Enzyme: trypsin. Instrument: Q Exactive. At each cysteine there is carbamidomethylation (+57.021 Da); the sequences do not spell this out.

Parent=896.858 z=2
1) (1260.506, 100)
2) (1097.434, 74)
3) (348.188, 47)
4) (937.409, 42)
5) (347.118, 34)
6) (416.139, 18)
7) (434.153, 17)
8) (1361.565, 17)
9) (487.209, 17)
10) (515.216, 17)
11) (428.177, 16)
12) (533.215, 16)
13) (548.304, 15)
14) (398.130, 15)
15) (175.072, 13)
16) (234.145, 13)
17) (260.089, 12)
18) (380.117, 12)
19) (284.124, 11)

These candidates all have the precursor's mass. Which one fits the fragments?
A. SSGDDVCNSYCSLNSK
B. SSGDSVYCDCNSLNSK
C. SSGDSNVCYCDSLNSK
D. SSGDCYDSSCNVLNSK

The answer is B. Number of matched b and y ions: 5 for A, 10 for B, 6 for C and 4 for D.

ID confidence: confident, 99%
Identified fragments:
- b2, 175.07
- y2, 234.15
- int SGD, 260.09
- b4, 347.12
- y3, 348.19
- b5-18, 416.14
- b5, 434.15
- b6-18, 515.22
- b6, 533.22
- y5, 548.30
- y8, 937.41
- y9, 1097.43
- y10, 1260.51